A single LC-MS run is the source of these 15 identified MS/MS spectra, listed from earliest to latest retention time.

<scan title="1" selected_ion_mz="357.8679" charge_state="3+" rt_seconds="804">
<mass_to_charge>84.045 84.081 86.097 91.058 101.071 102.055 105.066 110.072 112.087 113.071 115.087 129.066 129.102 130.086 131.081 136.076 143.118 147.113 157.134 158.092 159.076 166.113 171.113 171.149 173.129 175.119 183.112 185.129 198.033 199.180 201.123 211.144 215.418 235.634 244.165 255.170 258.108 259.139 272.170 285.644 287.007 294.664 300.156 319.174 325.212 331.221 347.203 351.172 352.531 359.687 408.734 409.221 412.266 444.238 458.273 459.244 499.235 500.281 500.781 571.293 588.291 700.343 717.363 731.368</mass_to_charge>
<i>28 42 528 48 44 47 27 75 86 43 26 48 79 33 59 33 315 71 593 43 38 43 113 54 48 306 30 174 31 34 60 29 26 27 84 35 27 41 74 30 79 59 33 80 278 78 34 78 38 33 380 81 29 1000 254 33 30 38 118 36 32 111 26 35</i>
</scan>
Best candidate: ALAVEQERR [0.99]
Theoretical neutral mass: 1070.5833 Da | Explained intensity: 58% | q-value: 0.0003 | Order taken from the database: A3-V4, Q6-E7
Fragment assignments: y7²⁺ at 444.238; a2 at 157.134; imm L/I at 86.097; internal AV-CO at 143.118; y1 at 175.119; b2 at 185.129; y8²⁺ at 500.781; internal AV at 171.113; y5-NH3 at 700.343; imm R-NH3 at 112.087; y2 at 331.221; y4²⁺ at 294.664; imm E at 102.055; imm Q at 101.071; y1-NH3 at 158.092; y2²⁺ at 166.113; y4-NH3 at 571.293; internal AVE at 300.156; imm E-H2O at 84.045; internal EQ at 258.108; y5 at 717.363

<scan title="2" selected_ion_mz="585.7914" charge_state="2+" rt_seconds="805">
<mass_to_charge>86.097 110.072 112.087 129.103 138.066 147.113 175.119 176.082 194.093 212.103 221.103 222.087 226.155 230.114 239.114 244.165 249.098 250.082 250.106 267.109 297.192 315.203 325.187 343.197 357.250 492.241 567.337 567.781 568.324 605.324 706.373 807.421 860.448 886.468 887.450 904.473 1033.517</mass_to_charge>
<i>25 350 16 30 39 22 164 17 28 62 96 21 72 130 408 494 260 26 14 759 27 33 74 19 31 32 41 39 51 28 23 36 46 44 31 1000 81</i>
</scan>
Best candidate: HEPTTLTTDR [0.99]
Theoretical neutral mass: 1169.5677 Da | Explained intensity: 70% | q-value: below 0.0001 | Order taken from the database: T7-D9
Fragment assignments: y8 at 904.473; b2 at 267.109; a2 at 239.114; imm H at 110.072; b2-H2O at 249.098; y1 at 175.119; y9 at 1033.517; y8-H2O at 886.468; y7 at 807.421; y4 at 492.241; y8-NH3 at 887.450; y5 at 605.324; imm L/I at 86.097; y6 at 706.373; imm R-NH3 at 112.087

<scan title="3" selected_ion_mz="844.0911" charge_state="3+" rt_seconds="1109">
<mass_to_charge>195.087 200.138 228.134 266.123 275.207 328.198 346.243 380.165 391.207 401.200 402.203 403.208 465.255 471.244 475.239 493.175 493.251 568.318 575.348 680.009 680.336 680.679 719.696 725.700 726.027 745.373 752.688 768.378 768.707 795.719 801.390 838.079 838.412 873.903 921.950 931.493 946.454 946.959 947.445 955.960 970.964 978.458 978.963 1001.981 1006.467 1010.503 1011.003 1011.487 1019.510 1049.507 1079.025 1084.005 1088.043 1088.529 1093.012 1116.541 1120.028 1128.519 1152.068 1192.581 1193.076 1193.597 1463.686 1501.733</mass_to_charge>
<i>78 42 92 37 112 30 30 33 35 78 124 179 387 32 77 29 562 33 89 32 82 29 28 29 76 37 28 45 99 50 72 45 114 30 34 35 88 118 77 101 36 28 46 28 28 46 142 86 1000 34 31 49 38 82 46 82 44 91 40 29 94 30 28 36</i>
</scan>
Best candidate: GGIAGHPVELVHC[+57.0215]NERNDAASAKK [0.90]
Theoretical neutral mass: 2529.2507 Da | Explained intensity: 66% | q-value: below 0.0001 | Order taken from the database: G1-I3, P7-L10, V11-D18
Fragment assignments: y18²⁺ at 1019.510; b6 at 493.251; a6 at 465.255; y18-NH3²⁺ at 1011.003; precursor-NH3³⁺ at 838.412; y2 at 275.207; y21³⁺+i at 768.707; b3 at 228.134; b22²⁺ at 1128.519; y6 at 575.348; y20²⁺ at 1116.541; internal GH at 195.087; b6-H2O at 475.239; b21-H2O²⁺ at 1084.005; b21²⁺ at 1093.012; y18-H2O²⁺ at 1010.503; b18²⁺+i at 978.963; precursor-H2O³⁺ at 838.079; y21³⁺ at 768.378; b22-NH3²⁺ at 1120.028; a3 at 200.138; y21²⁺ at 1152.068; y19²⁺ at 1088.043; internal AGH at 266.123; internal GHPV at 391.207; b10 at 931.493; b20²⁺ at 1049.507; y19-H2O²⁺ at 1079.025; y3 at 346.243; b23²⁺ at 1192.581; b18²⁺ at 978.458

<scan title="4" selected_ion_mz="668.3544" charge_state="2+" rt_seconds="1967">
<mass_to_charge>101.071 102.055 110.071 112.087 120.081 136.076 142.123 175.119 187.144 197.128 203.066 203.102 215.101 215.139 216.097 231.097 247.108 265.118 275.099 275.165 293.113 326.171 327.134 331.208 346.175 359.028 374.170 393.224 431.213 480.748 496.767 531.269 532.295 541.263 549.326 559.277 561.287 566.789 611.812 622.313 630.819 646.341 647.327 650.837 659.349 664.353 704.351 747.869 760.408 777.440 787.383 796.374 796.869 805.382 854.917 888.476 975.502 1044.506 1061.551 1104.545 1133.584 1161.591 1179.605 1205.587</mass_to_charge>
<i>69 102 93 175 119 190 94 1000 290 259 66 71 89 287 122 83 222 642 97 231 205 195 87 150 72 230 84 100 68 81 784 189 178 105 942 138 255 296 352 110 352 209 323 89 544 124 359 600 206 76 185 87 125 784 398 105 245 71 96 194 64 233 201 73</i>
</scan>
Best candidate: LTESQLDAFRR [0.99]
Theoretical neutral mass: 1334.6943 Da | Explained intensity: 55% | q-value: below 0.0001 | Order taken from the database: A8-R10
Fragment assignments: y1 at 175.119; y4 at 549.326; y8²⁺ at 496.767; precursor-H2O²⁺ at 659.349; y10²⁺ at 611.812; y5-NH3 at 647.327; a2 at 187.144; b2 at 215.139; b2-H2O at 197.128; y9²⁺ at 561.287; y8-NH3 at 975.502; b10 at 1161.591; y5-H2O at 646.341; y6-NH3 at 760.408; b3-H2O at 326.171; y9-NH3 at 1104.545; b7 at 787.383; y4-NH3 at 532.295; imm R-NH3 at 112.087; b5 at 559.277; y5 at 664.353; internal SQ at 216.097; imm F at 120.081; b5-H2O at 541.263; y7-NH3 at 888.476; imm E at 102.055; internal TE at 231.097; y6 at 777.440; y10-NH3 at 1205.587; internal TE-CO at 203.102; imm Q at 101.071; b4 at 431.213

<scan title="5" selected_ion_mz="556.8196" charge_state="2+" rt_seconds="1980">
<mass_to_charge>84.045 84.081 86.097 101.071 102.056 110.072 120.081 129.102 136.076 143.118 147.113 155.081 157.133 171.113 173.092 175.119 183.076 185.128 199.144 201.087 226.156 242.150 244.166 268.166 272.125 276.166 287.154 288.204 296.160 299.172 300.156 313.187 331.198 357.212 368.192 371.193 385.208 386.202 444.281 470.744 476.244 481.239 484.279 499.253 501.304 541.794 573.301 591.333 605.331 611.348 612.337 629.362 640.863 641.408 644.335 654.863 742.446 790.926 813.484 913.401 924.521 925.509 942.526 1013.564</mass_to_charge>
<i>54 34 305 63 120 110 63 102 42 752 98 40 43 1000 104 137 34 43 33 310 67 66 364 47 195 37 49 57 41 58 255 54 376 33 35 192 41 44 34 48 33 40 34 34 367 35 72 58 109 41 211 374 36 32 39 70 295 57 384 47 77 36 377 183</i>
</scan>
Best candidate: VAEAIQGLSPK [0.99]
Theoretical neutral mass: 1111.6237 Da | Explained intensity: 83% | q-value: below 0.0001 | Order taken from the database: none
Fragment assignments: b2 at 171.113; a2 at 143.118; y8 at 813.484; y9 at 942.526; y3 at 331.198; y6 at 629.362; y5 at 501.304; y2 at 244.166; internal AE at 201.087; imm L/I at 86.097; y7 at 742.446; b3 at 300.156; b6 at 612.337; internal AEA at 272.125; b4 at 371.193; y10 at 1013.564; imm E at 102.056; internal AE-CO at 173.092; y1-H2O at 129.102; y1 at 147.113; y9-H2O at 924.521; y2-H2O at 226.156; y5-H2O²⁺ at 242.150; imm Q at 101.071; internal IQG at 299.172; imm E-H2O at 84.045; y3-H2O at 313.187; internal QGLS at 386.202; internal AI-CO at 157.133; internal AI at 185.128; internal AEAI at 385.208; y6-H2O at 611.348; b5 at 484.279; imm K-NH3 at 84.081; internal AE-H2O at 183.076; y4 at 444.281

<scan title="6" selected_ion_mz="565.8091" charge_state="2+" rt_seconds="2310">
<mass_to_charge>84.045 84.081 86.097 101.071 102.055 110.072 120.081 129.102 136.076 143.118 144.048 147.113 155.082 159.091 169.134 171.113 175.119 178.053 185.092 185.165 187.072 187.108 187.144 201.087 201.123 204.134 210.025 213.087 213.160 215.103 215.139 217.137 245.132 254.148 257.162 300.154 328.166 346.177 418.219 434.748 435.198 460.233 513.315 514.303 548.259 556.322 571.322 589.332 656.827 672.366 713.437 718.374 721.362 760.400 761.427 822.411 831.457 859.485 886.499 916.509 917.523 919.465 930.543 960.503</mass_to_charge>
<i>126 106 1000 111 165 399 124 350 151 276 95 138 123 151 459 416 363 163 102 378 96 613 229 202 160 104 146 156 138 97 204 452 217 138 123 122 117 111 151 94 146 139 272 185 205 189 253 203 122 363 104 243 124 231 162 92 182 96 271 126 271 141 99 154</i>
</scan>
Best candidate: VAELEAELTR [0.99]
Theoretical neutral mass: 1129.5979 Da | Explained intensity: 26% | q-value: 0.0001 | Order taken from the database: V1-A2, A6-T9
Fragment assignments: imm L/I at 86.097; b2 at 171.113; y1 at 175.119; a2 at 143.118; y5-H2O at 571.322; y6 at 718.374; y5 at 589.332; y7 at 831.457; imm E at 102.055; y8 at 960.503; imm E-H2O at 84.045; b3 at 300.154

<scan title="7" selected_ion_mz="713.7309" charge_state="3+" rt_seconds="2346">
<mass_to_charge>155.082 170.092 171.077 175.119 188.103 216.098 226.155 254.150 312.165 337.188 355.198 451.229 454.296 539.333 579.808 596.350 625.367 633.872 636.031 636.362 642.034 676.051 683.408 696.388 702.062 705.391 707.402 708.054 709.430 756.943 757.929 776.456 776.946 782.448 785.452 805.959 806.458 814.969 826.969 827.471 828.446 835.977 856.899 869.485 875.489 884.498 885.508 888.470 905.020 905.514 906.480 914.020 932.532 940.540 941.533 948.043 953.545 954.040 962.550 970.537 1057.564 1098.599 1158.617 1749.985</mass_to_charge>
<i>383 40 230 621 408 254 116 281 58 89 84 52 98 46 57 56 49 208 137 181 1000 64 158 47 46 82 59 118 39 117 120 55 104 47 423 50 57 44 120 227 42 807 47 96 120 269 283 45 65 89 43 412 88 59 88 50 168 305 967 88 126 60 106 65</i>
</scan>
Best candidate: NTPGVTGFVGLTNRPSPLRR [0.90]
Theoretical neutral mass: 2138.1709 Da | Explained intensity: 70% | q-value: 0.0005 | Order taken from the database: N1-T2, G10-R19
Fragment assignments: y18³⁺ at 642.034; y18²⁺ at 962.550; y15²⁺ at 835.977; y1 at 175.119; y14²⁺ at 785.452; y17²⁺ at 914.020; a2 at 188.103; internal PG at 155.082; y18-NH3²⁺ at 954.040; y16²⁺ at 885.508; internal PGV at 254.150; b2 at 216.098; y15-NH3²⁺ at 827.471; y11²⁺ at 633.872; y18-H2O²⁺ at 953.545; y12²⁺ at 683.408; y15-H2O²⁺ at 826.969; precursor-NH3³⁺ at 708.054; y13²⁺ at 756.943; y14-NH3²⁺ at 776.946; y17-NH3²⁺ at 905.514; internal TPGV at 355.198; y17-H2O²⁺ at 905.020; b5-H2O at 451.229

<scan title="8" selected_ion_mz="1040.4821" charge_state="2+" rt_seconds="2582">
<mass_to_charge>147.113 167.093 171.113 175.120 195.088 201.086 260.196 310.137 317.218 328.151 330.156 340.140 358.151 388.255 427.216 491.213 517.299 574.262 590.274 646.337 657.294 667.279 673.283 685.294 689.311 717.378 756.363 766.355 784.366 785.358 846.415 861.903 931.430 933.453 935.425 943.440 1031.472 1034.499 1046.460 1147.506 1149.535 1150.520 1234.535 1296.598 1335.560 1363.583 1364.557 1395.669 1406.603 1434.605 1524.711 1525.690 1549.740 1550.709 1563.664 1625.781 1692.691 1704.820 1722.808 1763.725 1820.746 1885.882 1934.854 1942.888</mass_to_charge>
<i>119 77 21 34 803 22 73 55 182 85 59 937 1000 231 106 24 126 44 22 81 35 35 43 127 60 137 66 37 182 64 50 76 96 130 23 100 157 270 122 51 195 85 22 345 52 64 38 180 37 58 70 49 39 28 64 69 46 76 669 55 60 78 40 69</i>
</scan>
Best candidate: HGYPTEVFDTSEAEEAGLK [0.99]
Theoretical neutral mass: 2078.9433 Da | Explained intensity: 93% | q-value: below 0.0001 | Order taken from the database: P4-T5
Fragment assignments: b3 at 358.151; b3-H2O at 340.140; b2 at 195.088; y16 at 1722.808; y12 at 1296.598; y10 at 1034.499; y4 at 388.255; y11 at 1149.535; y3 at 317.218; b7 at 784.366; y13 at 1395.669; precursor-H2O²⁺ at 1031.472; y7 at 717.378; y9 at 933.453; b6 at 685.294; y5 at 517.299; b9 at 1046.460; y1 at 147.113; internal PTEV at 427.216; y17²⁺ at 943.440; b8 at 931.430; internal PTE at 328.151; y6 at 646.337; y17 at 1885.882; a2 at 167.093; y16²⁺ at 861.903; y16-H2O at 1704.820; y2 at 260.196; y14 at 1524.711; y18 at 1942.888; a7 at 756.363; b14 at 1563.664; b12 at 1363.583; internal PTEVFD at 689.311; b17 at 1820.746; a3 at 330.156; b13 at 1434.605; b16 at 1763.725; internal PTE-H2O at 310.137; b10 at 1147.506; y8 at 846.415; b15 at 1692.691; b10²⁺ at 574.262; b12-H2O²⁺ at 673.283; b7-H2O at 766.355; b6-H2O at 667.279; internal YPTE at 491.213; b11 at 1234.535; internal EA at 201.086; internal GL at 171.113

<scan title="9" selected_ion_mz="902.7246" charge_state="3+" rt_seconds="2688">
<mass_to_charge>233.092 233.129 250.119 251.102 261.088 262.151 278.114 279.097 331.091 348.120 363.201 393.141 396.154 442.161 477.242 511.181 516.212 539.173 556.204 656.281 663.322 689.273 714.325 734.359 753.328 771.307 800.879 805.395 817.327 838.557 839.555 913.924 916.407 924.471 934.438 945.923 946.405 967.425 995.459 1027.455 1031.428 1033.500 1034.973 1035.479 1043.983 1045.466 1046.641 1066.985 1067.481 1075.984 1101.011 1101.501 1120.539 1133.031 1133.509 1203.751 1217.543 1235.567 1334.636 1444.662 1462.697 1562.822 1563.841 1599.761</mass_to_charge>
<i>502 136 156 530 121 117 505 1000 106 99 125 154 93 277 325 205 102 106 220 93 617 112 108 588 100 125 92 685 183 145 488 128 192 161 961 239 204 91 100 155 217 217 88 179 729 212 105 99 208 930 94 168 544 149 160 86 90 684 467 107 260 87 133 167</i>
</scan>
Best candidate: YDYNPYGSM[+15.9949]HQVDSVEAAWNTSR [0.99]
Theoretical neutral mass: 2705.1452 Da | Explained intensity: 69% | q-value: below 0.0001 | Order taken from the database: Y1-D2, G7-M9, S22-R23
Fragment assignments: b2 at 279.097; y8 at 934.438; y19²⁺ at 1075.984; y19-CH4SO²⁺ at 1043.983; y7 at 805.395; y11 at 1235.567; y5 at 663.322; y6 at 734.359; y10 at 1120.539; a2 at 251.102; internal YN at 278.114; y12 at 1334.636; y4 at 477.242; b3 at 442.161; y13 at 1462.697; y17²⁺ at 945.923; b4 at 556.204; y9 at 1033.500; y19-H2O²⁺+i at 1067.481; y14 at 1599.761; internal YN-CO at 250.119; y18²⁺ at 1027.455; internal DYN at 393.141; y17-CH4SO²⁺ at 913.924; y3 at 363.201; b2-H2O at 261.088; y2 at 262.151; internal PYGSM[+15.9949]H at 689.273; b4-NH3 at 539.173; y18-CH4SO²⁺ at 995.459; y19-H2O²⁺ at 1066.985

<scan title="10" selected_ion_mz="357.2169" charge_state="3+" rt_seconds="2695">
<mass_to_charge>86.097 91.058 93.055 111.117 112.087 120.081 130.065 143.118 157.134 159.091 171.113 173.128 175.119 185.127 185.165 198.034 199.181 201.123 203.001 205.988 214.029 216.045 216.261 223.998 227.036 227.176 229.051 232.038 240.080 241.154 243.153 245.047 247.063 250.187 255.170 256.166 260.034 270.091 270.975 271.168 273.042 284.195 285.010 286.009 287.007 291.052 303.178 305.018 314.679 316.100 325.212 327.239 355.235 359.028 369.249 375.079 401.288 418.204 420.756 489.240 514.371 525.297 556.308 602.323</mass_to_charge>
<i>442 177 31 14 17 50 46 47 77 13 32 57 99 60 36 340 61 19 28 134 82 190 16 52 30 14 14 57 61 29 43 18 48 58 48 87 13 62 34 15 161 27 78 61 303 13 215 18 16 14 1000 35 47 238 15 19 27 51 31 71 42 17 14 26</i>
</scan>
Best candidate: ALAVLLADQR [0.99]
Theoretical neutral mass: 1068.6291 Da | Explained intensity: 24% | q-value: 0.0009 | Order taken from the database: A1-L2
Fragment assignments: imm L/I at 86.097; y2 at 303.178; y1 at 175.119; b3 at 256.166; a2 at 157.134; y4 at 489.240; b2 at 185.127; y3 at 418.204; b4 at 355.235; a4 at 327.239; internal LAV at 284.195; y5 at 602.323; imm R-NH3 at 112.087

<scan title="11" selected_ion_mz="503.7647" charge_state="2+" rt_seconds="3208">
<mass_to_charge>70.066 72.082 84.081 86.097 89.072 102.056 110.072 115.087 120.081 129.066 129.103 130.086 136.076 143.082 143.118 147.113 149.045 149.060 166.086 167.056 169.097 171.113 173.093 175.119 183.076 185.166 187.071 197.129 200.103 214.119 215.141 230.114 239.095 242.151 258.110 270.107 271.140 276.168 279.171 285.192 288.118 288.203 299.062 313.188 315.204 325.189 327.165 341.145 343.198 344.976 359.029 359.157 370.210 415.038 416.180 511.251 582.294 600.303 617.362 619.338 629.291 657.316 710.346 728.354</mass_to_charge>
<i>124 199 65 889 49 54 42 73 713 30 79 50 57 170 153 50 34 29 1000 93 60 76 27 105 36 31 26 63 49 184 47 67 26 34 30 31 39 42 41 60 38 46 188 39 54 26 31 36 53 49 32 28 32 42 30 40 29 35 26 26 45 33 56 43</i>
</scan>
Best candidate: AAAVGETAGIF [0.99]
Theoretical neutral mass: 1005.5131 Da | Explained intensity: 69% | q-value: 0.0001 | Order taken from the database: E6-T7, A8-G9
Fragment assignments: y1 at 166.086; imm L/I at 86.097; imm F at 120.081; imm V at 72.082; b3 at 214.119; b2 at 143.082; internal AV-CO at 143.118; internal AV at 171.113; a2 at 115.087; internal TAG at 230.114; a4 at 285.192; b9-H2O at 710.346; imm E at 102.056; internal TAGI at 343.198; b9 at 728.354; y2 at 279.171; b4 at 313.188; internal GET at 288.118; b7 at 600.303; internal AAV at 242.151; b5 at 370.210; internal GET-H2O at 270.107; internal AG at 129.066; b7-H2O at 582.294; internal GETA at 359.157; internal TA at 173.093; internal GE at 187.071

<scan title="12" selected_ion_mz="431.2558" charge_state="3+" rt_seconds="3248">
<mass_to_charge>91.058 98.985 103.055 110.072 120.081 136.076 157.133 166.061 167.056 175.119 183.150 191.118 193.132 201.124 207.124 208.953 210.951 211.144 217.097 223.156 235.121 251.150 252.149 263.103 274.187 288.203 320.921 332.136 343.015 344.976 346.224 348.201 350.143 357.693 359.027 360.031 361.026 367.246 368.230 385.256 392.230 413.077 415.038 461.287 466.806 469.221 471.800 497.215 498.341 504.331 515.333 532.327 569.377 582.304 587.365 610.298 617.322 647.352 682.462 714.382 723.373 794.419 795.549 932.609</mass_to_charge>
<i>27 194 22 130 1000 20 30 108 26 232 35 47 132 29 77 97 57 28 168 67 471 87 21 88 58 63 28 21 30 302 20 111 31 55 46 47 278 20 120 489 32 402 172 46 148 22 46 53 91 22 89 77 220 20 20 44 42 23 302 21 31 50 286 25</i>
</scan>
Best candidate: FDPHLLALPLR [0.99]
Theoretical neutral mass: 1290.7448 Da | Explained intensity: 65% | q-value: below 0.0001 | Order taken from the database: F1-D2
Fragment assignments: imm F at 120.081; y3 at 385.256; internal PH at 235.121; y6 at 682.462; y7 at 795.549; y1 at 175.119; y5 at 569.377; y8²⁺ at 466.806; y3²⁺ at 193.132; imm H at 110.072; y3-NH3 at 368.230; internal PHL at 348.201; y4 at 498.341; y9²⁺ at 515.333; b2 at 263.103; internal HL at 251.150; internal PH-CO at 207.124; internal PHLLA at 532.327; internal HL-CO at 223.156; y2 at 288.203; b4 at 497.215; b7 at 794.419; internal PHLL at 461.287; b5 at 610.298; internal LP-CO at 183.150; internal DPH at 350.143; internal LP at 211.144; y8 at 932.609; a4 at 469.221; a5 at 582.304; y3-H2O at 367.246

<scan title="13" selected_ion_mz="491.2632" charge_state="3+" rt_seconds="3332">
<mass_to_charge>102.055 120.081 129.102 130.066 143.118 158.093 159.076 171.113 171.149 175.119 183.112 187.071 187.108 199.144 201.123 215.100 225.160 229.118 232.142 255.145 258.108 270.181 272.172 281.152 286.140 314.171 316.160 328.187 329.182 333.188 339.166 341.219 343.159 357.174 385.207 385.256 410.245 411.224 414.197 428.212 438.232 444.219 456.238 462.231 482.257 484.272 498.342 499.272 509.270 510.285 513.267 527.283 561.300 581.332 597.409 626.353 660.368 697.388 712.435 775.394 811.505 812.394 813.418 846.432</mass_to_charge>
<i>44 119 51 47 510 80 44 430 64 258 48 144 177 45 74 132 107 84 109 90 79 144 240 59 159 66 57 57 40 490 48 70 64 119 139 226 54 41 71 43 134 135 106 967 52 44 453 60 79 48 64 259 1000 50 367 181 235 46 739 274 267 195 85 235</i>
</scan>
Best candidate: LGVADAVADVVETGR [0.99]
Theoretical neutral mass: 1470.7678 Da | Explained intensity: 65% | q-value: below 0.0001 | Order taken from the database: L1-G2, D5-A6
Fragment assignments: y5 at 561.300; y4 at 462.231; a2 at 143.118; y3 at 333.188; b2 at 171.113; y7 at 775.394; b6 at 527.283; y1 at 175.119; y6 at 660.368; y8 at 846.432; b7 at 626.353; internal DV-CO at 187.108; internal VAD at 286.140; internal AD at 187.071; b3 at 270.181; y4-H2O at 444.219; b5-H2O at 438.232; internal DV at 215.100; internal VADA at 357.174; y2 at 232.142; internal VE at 229.118; y1-NH3 at 158.093; internal ADA at 258.108; b6-H2O at 509.270; internal VE-CO at 201.123; b4 at 341.219; internal DVV at 314.171; internal GVAD at 343.159; internal VV-CO at 171.149; y5²⁺ at 281.152; internal VVE at 328.187; y3-NH3 at 316.160; b8 at 697.388; internal VV at 199.144; imm E at 102.055; internal TG at 159.076
Likely also present: GLVDVLIPR, 2+, precursor 491.31. Ions: y2 at 272.172; b4 at 385.207; y3 at 385.256; y4 at 498.342; y5 at 597.409; y6 at 712.435; y7 at 811.505

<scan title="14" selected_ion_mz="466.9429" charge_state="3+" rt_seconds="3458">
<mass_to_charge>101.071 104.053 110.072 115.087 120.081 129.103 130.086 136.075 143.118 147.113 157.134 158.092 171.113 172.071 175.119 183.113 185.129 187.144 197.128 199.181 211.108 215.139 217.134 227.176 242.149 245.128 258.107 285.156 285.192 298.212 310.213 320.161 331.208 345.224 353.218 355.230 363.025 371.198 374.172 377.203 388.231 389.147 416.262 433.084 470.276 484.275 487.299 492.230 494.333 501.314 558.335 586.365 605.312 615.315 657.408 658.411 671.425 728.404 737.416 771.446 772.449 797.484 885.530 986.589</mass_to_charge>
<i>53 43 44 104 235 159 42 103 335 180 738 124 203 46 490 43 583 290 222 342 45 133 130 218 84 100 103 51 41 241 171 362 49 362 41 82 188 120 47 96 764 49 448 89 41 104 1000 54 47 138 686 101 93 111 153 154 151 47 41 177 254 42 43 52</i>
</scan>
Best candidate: LLQEMLLGIGGVR [0.99]
Theoretical neutral mass: 1397.8065 Da | Explained intensity: 31% | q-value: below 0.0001 | Order taken from the database: G11-V12
Fragment assignments: y4 at 388.231; y6 at 558.335; y1 at 175.119; a2 at 199.181; b2 at 227.176; y7 at 671.425; y5 at 501.314; y1-NH3 at 158.092; y4-NH3 at 371.198; b5 at 615.315; b4 at 484.275; b3 at 355.230; imm Q at 101.071; internal GIGG at 285.156; y3 at 331.208; internal QEM at 389.147; b6 at 728.404; internal EML at 374.172; imm M at 104.053
Likely also present: ALLLTINGIAAGLR, 3+, precursor 465.96. Ions: b2 at 185.129; b3 at 298.212; y3 at 345.224; y4 at 416.262; y5 at 487.299; y7 at 657.408; y8 at 771.446

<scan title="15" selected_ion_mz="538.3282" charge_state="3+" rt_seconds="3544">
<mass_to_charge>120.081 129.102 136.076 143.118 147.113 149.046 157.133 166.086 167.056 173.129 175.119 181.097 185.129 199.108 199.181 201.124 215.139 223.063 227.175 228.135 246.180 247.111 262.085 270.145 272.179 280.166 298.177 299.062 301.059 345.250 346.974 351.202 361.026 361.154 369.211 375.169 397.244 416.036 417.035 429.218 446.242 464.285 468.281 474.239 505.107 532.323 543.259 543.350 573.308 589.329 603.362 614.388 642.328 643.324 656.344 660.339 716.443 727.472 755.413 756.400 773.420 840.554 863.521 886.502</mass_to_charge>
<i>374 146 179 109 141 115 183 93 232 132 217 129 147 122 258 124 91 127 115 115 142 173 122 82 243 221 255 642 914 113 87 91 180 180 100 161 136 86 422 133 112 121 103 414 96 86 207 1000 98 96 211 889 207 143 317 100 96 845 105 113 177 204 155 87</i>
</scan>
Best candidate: VM[+15.9949]NLVSLLIAPTVVK [0.99]
Theoretical neutral mass: 1611.9634 Da | Explained intensity: 59% | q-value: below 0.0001 | Order taken from the database: V1-M2, P11-T12
Fragment assignments: y5 at 543.350; y6 at 614.388; y7 at 727.472; b4 at 474.239; internal LL-CO at 199.181; internal PTV at 298.177; y5²⁺ at 272.179; internal PTV-H2O at 280.166; b6-H2O at 642.328; y8 at 840.554; internal IA-CO at 157.133; b3 at 361.154; b7 at 773.420; b2 at 247.111; internal M[+15.9949]NL at 375.169; internal IA at 185.129; y1-H2O at 129.102; y2 at 246.180; y1 at 147.113; internal PTVV at 397.244; y3²⁺ at 173.129; internal PT-H2O at 181.097; internal SL at 201.124; internal PT at 199.108; internal M[+15.9949]N at 262.085; internal NL at 228.135; internal LL at 227.175; b7-NH3 at 756.400; y3 at 345.250; a4 at 446.242; b7-H2O at 755.413; internal APTV at 369.211; b6 at 660.339; b5 at 573.308; y4-NH3²⁺ at 215.139; b8 at 886.502; precursor-H2O³⁺ at 532.323; internal APT at 270.145

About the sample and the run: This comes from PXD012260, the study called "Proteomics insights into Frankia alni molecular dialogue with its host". The sample was prepared from Frankia alni ACN14a. Protein digestion was performed with trypsin. Acquired on Q Exactive.